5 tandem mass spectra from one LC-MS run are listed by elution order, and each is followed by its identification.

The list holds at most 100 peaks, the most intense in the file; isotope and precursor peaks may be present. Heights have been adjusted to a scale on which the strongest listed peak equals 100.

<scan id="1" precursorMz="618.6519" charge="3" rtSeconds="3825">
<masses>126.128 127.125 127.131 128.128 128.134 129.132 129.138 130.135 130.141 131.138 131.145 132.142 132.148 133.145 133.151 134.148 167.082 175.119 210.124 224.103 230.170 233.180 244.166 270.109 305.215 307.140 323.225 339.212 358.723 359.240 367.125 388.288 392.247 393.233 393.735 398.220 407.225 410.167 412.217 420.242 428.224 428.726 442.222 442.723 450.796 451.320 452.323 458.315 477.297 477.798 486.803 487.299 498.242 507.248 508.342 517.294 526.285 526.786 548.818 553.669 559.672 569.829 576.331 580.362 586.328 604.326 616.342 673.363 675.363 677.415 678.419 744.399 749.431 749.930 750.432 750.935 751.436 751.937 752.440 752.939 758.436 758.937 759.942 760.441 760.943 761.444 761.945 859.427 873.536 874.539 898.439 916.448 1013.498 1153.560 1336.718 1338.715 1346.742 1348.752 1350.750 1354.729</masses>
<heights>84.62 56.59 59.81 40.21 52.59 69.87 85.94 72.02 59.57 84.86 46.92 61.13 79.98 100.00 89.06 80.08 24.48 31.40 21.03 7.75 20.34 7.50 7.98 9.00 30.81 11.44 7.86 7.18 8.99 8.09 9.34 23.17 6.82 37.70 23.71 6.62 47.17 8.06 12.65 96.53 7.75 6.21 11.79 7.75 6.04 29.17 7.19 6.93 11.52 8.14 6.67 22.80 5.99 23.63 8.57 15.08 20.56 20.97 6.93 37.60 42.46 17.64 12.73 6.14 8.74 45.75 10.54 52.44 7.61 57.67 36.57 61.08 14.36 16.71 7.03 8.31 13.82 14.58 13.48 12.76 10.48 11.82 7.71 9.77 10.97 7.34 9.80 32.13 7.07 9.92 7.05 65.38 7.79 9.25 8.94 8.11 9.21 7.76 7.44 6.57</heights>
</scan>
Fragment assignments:
451.320 y(1) +K[+304.2071]
580.362 y(2) +E
677.415 y(3) +P
339.212 y(3)²⁺
873.536 y(5) +PV
392.247 b(1) +[+304.2071]-S
358.723 b(4)-H3PO4²⁺
442.222 b(5)-H3PO4²⁺
305.215 cleaved tag
126.128 reporter
127.125 reporter
127.131 reporter
128.128 reporter
128.134 reporter
129.132 reporter
129.138 reporter
130.135 reporter
130.141 reporter
131.138 reporter
131.145 reporter
132.142 reporter
132.148 reporter
133.145 reporter
133.151 reporter
134.148 reporter
442.723 b(5)-H3PO4²⁺ 13C
452.323 y(1) 13C
678.419 y(3) 13C
Candidate peptides:
1. [+304.2071]-SVS[+79.9663]RS[+79.9663]PVPEK[+304.2071] - 0.90

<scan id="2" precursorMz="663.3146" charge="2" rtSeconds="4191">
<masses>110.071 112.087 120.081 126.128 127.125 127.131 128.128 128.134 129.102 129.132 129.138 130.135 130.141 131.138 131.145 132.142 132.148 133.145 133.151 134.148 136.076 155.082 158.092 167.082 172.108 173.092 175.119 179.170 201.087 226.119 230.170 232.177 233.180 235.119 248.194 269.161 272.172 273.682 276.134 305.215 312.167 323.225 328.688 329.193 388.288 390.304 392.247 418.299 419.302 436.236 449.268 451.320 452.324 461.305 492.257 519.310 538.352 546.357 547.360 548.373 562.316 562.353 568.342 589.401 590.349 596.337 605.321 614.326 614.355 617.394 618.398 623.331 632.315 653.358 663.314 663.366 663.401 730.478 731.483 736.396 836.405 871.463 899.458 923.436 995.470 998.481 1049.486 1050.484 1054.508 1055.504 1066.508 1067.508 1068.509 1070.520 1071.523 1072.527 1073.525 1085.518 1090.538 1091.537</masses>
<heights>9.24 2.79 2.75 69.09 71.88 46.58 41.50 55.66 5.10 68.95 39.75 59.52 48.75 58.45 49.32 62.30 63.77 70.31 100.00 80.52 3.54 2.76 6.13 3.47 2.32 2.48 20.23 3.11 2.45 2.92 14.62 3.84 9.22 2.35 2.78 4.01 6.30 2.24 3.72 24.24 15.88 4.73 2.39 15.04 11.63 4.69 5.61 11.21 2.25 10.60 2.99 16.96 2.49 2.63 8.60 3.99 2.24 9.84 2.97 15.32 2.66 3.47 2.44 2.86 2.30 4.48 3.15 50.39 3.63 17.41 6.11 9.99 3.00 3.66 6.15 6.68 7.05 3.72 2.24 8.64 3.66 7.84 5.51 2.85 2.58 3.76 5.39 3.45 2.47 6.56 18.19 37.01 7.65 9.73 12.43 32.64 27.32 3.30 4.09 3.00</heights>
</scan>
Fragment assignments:
175.119 y(1) +R
329.193 y(3) +PG
492.257 y(4) +Y
392.247 b(1) +[+304.2071]-S
449.268 b(2) +G
596.337 b(3) +F
653.358 b(4) +G
158.092 y(1)-NH3
312.167 y(3)-NH3
632.315 y(6)-H3PO4
836.405 y(8)-H3PO4
736.396 b(5)-H3PO4
899.458 b(6)-H3PO4
568.342 a(3)
614.326 prec-H3PO4²⁺
663.314 prec²⁺
112.087 immonium R-NH3
120.081 immonium F
136.076 immonium Y
305.215 cleaved tag
126.128 reporter
127.125 reporter
127.131 reporter
128.128 reporter
128.134 reporter
129.132 reporter
129.138 reporter
130.135 reporter
130.141 reporter
131.138 reporter
131.145 reporter
132.142 reporter
132.148 reporter
133.145 reporter
133.151 reporter
134.148 reporter
Candidate peptides:
1. [+304.2071]-SGFGT[+79.9663]YPGR - 0.98

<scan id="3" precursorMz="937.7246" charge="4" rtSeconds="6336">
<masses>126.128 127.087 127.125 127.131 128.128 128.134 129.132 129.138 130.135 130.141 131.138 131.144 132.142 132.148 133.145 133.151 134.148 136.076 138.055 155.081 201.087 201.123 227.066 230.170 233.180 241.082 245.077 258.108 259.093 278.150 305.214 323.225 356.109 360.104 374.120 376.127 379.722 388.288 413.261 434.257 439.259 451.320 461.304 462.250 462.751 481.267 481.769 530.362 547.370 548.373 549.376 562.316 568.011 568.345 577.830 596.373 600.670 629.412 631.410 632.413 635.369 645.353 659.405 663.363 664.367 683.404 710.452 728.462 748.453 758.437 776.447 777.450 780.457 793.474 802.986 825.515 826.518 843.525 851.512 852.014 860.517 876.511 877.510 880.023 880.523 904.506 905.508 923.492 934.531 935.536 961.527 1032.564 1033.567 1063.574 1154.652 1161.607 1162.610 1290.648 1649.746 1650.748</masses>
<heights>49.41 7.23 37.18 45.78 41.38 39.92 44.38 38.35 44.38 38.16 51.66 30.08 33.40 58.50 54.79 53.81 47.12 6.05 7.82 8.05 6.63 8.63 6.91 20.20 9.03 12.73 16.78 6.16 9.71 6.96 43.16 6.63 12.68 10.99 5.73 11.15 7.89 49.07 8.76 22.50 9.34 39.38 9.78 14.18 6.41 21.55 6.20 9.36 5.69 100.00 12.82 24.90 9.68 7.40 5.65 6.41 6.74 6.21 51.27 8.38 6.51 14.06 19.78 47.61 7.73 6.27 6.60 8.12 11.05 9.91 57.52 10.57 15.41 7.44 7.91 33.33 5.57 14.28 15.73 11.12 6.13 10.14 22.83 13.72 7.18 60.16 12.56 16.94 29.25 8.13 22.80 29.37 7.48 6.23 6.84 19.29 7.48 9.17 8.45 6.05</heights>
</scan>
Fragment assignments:
451.320 y(1) +K[+304.2071]
548.373 y(2) +P
923.492 y(5) +PPT[+79.9663]
462.250 y(5)²⁺
600.670 y(10)³⁺
434.257 b(1) +[+304.2071]-E
562.316 b(2) +Q
663.363 b(3) +T
776.447 b(4) +L
904.506 b(5) +Q
961.527 b(6) +G
1032.564 b(7) +A
1161.607 b(8) +E
1290.648 b(9) +E
1649.746 b(12) +DED
530.362 y(2)-H2O
631.410 y(3)-H3PO4
728.462 y(4)-H3PO4
825.515 y(5)-H3PO4
413.261 y(5)-H3PO4²⁺
629.412 y(6)-H3PO4²⁺
802.986 y(9)-H3PO4²⁺
851.512 y(10)-H3PO4²⁺
880.023 y(11)-H3PO4²⁺
645.353 b(3)-H2O
758.437 b(4)-H2O
635.369 a(3)
748.453 a(4)
876.511 a(5)
127.087 internal GP-CO
155.081 internal GP
201.087 internal AE
227.066 internal ED-H2O
241.082 internal EE-H2O
245.077 internal ED
258.108 internal GAE
259.093 internal EE
356.109 internal EED-H2O
360.104 internal DED
374.120 internal EED
376.127 internal PPT[+79.9663]
596.373 internal YK[+304.2071]
683.404 internal SYK[+304.2071]
780.457 internal PSYK[+304.2071]
877.510 internal PPSYK[+304.2071]
136.076 immonium Y
305.214 cleaved tag
126.128 reporter
127.125 reporter
127.131 reporter
128.128 reporter
128.134 reporter
129.132 reporter
129.138 reporter
130.135 reporter
130.141 reporter
131.138 reporter
131.144 reporter
132.142 reporter
132.148 reporter
133.145 reporter
133.151 reporter
134.148 reporter
462.751 y(5)²⁺ 13C
549.376 y(2) 13C
632.413 y(3)-H3PO4 13C
664.367 b(3) 13C
777.450 b(4) 13C
826.518 y(5)-H3PO4 13C
852.014 y(10)-H3PO4²⁺ 13C
880.523 y(11)-H3PO4²⁺ 13C
905.508 b(5) 13C
1033.567 b(7) 13C
1162.610 b(8) 13C
1650.748 b(12) 13C
Candidate peptides:
1. [+304.2071]-EQTLQGAEEDEDLEGPPSYK[+304.2071]PPT[+79.9663]PK[+304.2071] - 0.99

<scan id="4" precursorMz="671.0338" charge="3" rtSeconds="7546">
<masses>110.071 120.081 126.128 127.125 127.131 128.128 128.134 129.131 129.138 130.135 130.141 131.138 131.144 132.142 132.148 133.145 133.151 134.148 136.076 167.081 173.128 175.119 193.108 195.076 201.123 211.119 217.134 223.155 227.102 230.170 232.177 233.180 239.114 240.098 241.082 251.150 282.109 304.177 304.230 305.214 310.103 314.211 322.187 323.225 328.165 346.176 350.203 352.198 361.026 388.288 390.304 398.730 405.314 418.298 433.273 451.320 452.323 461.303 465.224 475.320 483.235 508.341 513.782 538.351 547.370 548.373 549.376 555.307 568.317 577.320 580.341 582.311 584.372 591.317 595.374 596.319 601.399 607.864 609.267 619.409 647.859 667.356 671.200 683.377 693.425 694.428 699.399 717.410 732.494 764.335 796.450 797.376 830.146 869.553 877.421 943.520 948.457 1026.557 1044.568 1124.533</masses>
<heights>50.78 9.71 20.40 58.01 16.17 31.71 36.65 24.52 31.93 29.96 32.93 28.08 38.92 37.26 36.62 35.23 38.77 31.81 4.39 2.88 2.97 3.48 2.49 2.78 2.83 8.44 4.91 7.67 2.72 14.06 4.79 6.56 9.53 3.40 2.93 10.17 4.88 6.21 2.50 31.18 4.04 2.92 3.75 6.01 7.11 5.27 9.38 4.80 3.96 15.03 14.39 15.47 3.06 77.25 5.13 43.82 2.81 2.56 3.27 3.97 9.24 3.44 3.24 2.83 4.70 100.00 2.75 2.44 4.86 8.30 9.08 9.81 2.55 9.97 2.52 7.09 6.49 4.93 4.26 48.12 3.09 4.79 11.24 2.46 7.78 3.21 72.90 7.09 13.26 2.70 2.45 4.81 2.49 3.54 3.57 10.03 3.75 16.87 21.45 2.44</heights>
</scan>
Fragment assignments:
451.320 y(1) +K[+304.2071]
548.373 y(2) +P
619.409 y(3) +A
732.494 y(4) +L
869.553 y(5) +H
607.864 y(8)²⁺ +PFT
418.298 b(1) +[+304.2071]-L
797.376 b(4) +PS[+79.9663]D
601.399 y(3)-H2O
584.372 b(3)-H3PO4
699.399 b(4)-H3PO4
796.450 b(5)-H3PO4
943.520 b(6)-H3PO4
1044.568 b(7)-H3PO4
1124.533 b(7)-H2O
591.317 b(8)-H3PO4²⁺
647.859 b(9)-H3PO4²⁺
683.377 b(10)-H3PO4²⁺
390.304 a(1)
211.119 internal TH-CO
223.155 internal HL-CO
239.114 internal TH
251.150 internal HL
322.187 internal HLA
328.165 internal PFT-H2O
346.176 internal PFT
352.198 internal THL
483.235 internal PFTH
596.319 internal PFTHL
667.356 internal PFTHLA
110.071 immonium H
120.081 immonium F
305.214 cleaved tag
126.128 reporter
127.125 reporter
127.131 reporter
128.128 reporter
128.134 reporter
129.131 reporter
129.138 reporter
130.135 reporter
130.141 reporter
131.138 reporter
131.144 reporter
132.142 reporter
132.148 reporter
133.145 reporter
133.151 reporter
134.148 reporter
452.323 y(1) 13C
549.376 y(2) 13C
Candidate peptides:
1. [+304.2071]-LPS[+79.9663]DPFTHLAPK[+304.2071] - 0.99

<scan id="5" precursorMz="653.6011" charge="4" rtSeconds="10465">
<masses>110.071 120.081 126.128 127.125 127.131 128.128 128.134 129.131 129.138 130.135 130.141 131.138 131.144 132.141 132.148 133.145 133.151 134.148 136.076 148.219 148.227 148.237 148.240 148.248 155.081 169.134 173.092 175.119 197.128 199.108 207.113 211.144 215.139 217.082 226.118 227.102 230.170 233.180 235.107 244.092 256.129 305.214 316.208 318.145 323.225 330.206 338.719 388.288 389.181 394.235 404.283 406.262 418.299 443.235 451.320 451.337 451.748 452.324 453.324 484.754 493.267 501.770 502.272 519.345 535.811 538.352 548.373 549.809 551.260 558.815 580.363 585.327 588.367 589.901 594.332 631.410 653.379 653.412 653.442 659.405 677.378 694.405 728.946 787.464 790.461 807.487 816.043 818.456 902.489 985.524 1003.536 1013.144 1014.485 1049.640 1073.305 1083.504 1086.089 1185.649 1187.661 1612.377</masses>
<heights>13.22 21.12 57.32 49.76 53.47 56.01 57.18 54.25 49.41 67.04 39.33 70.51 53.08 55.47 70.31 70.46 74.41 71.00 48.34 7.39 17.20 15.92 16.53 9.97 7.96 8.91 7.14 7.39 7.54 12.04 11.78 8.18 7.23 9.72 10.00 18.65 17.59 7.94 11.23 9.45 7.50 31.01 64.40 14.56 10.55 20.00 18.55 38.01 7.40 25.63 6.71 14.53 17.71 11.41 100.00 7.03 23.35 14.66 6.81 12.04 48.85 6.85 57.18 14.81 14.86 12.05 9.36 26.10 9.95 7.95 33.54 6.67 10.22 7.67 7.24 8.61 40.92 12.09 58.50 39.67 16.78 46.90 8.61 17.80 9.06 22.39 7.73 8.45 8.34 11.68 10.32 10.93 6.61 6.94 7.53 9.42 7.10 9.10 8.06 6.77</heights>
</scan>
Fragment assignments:
451.320 y(1) +K[+304.2071]
580.363 y(2) +E
694.405 y(3) +N
807.487 y(4) +L
406.262 b(1) +[+304.2071]-T
519.345 b(2) +I
677.378 y(3)-NH3
790.461 y(4)-NH3
588.367 b(3)-H3PO4
659.405 b(4)-H3PO4
787.464 b(5)-H3PO4
902.489 b(6)-H3PO4
1003.536 b(7)-H3PO4
1083.504 b(7)-H2O
1187.661 b(9)-H3PO4
136.076 immonium Y
305.214 cleaved tag
126.128 reporter
127.125 reporter
127.131 reporter
128.128 reporter
128.134 reporter
129.131 reporter
129.138 reporter
130.135 reporter
130.141 reporter
131.138 reporter
131.144 reporter
132.141 reporter
132.148 reporter
133.145 reporter
133.151 reporter
134.148 reporter
452.324 y(1) 13C
453.324 y(1) 13C2
Candidate peptides:
1. [+304.2071]-TIS[+79.9663]AQDTLAYATALLNEK[+304.2071] - 0.99

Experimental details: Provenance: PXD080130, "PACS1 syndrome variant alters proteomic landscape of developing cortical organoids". Derived from Homo sapiens. Proteolysis: trypsin. Run on Orbitrap Fusion Lumos, fragmented with HCD.